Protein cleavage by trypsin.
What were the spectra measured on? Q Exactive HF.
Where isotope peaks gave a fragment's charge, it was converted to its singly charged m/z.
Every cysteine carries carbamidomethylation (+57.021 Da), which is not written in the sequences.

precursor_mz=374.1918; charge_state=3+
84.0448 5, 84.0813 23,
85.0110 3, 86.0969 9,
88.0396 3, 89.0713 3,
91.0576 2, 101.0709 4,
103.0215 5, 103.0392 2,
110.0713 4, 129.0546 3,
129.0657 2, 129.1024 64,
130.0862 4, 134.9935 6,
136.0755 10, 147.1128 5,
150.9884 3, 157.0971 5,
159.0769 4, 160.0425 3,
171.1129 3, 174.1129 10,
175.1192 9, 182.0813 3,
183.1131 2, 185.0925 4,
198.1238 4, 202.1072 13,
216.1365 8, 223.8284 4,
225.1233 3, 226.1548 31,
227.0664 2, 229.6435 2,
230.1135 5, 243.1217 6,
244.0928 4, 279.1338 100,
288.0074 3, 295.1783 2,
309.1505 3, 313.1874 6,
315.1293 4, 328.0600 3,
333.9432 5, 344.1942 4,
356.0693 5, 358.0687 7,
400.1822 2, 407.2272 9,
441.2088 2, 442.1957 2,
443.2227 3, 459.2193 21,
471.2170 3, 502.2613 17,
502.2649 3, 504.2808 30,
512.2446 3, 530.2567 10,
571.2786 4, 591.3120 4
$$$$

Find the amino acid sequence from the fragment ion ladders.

The precursor sits at m/z 374.1918 with charge 3+, so the neutral mass is 1119.554 Da.

Reading the y ions from the C-terminus, with water plus a proton (19.018) as the start:
y1 182.0813: +163.0635 = Y
y2 279.1338: +97.0525 = P
y3 407.2272: +128.0934 = K
y4 504.2808: +97.0536 = P
y5 591.3120: +87.0312 = S
Interval from the last y ion to the full peptide (MH+): 529.25 = a gap of unknown composition

b ions read from the N-terminal end; the starting point is a proton (1.007):
b2 216.1365: +215.1292 = a gap consistent with K + S
b3 344.1942: +128.0577 = Q
b4 459.2193: +115.0251 = D
b5 530.2567: +71.0374 = A

From these steps alone: <215.1292>QDASPKPY.

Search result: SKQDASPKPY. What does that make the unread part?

- SK: calculated 215.127, observed 215.1292
Whole peptide: calculated 1119.556 Da, measured 1119.554.

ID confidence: firm
Peak assignments: y2 at 279.1338, internal PK at 226.1548, y4 at 504.2808, imm(K-NH3) at 84.0813, b4 at 459.2193, a5 at 502.2613, b5 at 530.2567, imm(Y) at 136.0755, y3 at 407.2272, b2 at 216.1365, internal SPK at 313.1874, imm(Q-NH3) at 84.0448, b4²⁺ at 230.1135, internal SP-CO at 157.0971, internal QD at 244.0928, b3 at 344.1942, internal QDA at 315.1293, imm(Q) at 101.0709, y5 at 591.3120, internal SP at 185.0925, internal AS at 159.0769, b2-H2O at 198.1238, y1 at 182.0813, b6²⁺ at 309.1505, internal KQDA at 443.2227, b5-H2O at 512.2446, imm(D) at 88.0396, b4-NH3 at 442.1957, b4-H2O at 441.2088, internal SPK-H2O at 295.1783